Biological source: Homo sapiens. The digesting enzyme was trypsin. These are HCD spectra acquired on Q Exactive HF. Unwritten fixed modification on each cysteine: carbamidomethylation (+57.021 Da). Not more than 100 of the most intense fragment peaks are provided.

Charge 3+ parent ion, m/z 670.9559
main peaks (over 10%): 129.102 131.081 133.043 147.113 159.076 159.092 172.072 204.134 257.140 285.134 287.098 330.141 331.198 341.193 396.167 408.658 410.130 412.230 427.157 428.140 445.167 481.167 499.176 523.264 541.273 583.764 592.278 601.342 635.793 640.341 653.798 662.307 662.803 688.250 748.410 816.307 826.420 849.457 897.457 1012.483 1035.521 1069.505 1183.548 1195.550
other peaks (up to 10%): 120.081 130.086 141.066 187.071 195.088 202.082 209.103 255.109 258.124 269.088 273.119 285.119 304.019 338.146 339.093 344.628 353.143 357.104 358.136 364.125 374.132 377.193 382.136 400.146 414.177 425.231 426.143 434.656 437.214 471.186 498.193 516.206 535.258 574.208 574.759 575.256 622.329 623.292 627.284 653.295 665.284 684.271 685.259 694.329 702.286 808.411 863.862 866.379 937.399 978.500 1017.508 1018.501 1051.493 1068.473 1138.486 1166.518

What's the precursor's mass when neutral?
2009.846 Da; that is (m/z − 1.00728) times 3.

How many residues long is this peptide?
Residue count: 16.

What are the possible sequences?
HFECNQCGETFNRPSK - secure

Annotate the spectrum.
341.193 (internal RPS) | 1035.521 (y9) | 849.457 (y7) | 285.134 (b2) | 129.102 (y1-H2O) | 1195.550 (y10) | 816.307 (b6) | 748.410 (y6) | 662.803 (y11^2+i) | 133.043 (immonium C(cam)) | 257.140 (a2) | 688.250 (b5) | 662.307 (y11^2) | 408.658 (b6^2) | 331.198 (y3) | 601.342 (y5) | 653.798 (y11-NH3^2) | 147.113 (y1) | 396.167 (b3-H2O) | 425.231 (y7^2) | 978.500 (y8) | 120.081 (immonium F) | 414.177 (b3) | 574.208 (b4) | 130.086 (y1-NH3) | 344.628 (b5^2) | 665.284 (prec-NH3^3) | 400.146 (b6-NH3^2) | 863.862 (y14^2) | 1018.501 (y9-NH3) | 937.399 (y15^2) | 1017.508 (y9-H2O)

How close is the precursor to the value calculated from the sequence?
Using the theoretical m/z of 670.9564, one obtains an error of -0.7 ppm.

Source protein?
Zinc finger protein 840 (ZNF840P, A6NDX5), residues 206 to 221.